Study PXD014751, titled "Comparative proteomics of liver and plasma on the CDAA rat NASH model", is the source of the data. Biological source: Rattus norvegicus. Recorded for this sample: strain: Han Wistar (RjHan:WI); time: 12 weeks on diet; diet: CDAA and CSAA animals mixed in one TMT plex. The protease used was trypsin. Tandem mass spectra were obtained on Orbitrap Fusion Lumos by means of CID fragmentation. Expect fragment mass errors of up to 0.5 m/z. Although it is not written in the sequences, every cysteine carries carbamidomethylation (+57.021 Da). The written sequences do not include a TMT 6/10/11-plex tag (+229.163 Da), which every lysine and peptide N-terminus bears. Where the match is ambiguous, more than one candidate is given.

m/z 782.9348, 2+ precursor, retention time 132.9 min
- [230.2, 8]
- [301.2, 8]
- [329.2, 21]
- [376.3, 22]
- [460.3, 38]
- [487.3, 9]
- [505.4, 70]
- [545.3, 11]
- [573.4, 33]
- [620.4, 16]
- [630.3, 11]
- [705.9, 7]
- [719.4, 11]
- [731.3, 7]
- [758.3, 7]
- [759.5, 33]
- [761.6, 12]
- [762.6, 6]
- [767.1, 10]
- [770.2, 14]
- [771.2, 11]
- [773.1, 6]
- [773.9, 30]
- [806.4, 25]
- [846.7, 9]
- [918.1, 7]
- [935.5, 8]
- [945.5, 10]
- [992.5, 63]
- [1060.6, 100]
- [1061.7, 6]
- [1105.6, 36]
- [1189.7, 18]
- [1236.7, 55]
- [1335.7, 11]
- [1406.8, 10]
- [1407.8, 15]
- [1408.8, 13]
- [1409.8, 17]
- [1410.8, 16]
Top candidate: VMIGESVDEK, 99%
Theoretical neutral mass: 1563.8584 Da | Bonds covered: 9 of 9 | Source protein: Carbamoyl-phosphate synthase [ammonia], mitochondrial (Cps1, P07756) | Protein positions: 1282-1291 | Neutral mass: 1563.855 Da | Residues whose order the peaks leave open: none
Labelled peaks: 301.2 a1+ | 329.2 b1+ | 376.3 y1+ | 460.3 b2+ | 487.3 y2-H2O+ | 505.4 y2+ | 545.3 a3+ | 573.4 b3+ | 620.4 y3+ | 630.3 b4+ | 719.4 y4+ | 759.5 b5+ | 773.9 prec-H2O++ | 806.4 y5+ | 935.5 y6+ | 945.5 b7+ | 992.5 y7+ | 1060.6 b8+ | 1061.7 b8+ isotope | 1105.6 y8+ | 1189.7 b9+ | 1236.7 y9+